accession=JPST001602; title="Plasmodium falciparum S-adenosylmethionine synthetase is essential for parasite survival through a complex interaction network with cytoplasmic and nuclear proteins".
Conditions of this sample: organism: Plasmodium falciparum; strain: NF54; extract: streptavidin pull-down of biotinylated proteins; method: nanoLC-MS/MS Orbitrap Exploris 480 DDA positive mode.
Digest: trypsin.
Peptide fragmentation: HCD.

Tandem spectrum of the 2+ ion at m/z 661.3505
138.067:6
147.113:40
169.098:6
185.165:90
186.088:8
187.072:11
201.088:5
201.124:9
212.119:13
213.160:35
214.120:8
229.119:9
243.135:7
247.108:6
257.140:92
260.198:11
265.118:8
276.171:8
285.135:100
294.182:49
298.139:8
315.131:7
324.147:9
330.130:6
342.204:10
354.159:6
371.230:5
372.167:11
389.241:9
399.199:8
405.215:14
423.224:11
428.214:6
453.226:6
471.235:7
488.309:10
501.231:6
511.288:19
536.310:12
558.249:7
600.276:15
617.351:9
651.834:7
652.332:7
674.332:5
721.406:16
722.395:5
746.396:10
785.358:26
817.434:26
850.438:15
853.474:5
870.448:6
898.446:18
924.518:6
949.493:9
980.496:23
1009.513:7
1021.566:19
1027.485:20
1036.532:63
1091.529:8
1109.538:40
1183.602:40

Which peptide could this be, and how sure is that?
LVEYAEEVELK [very high, 99%]

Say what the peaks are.
147.113: y1; 260.198: y2; 389.241: y3; 488.309: y4; 617.351: y5; 746.396: y6; 817.434: y7; 980.496: y8; 1109.538: y9; 213.160: b2; 342.204: b3; 371.230: y3-H2O; 1091.529: y9-H2O; 185.165: a2; 330.130: int AEE
Probable co-eluting peptide: HFSVEGQLEFK/2 at m/z 660.84, with 285.135: b2; 294.182: y2; 372.167: b3; 423.224: y3; 471.235: b4; 536.310: y4; 600.276: b5; 785.358: b7; 850.438: y7; 898.446: b8; 1027.485: b9; 1036.532: y9; 1183.602: y10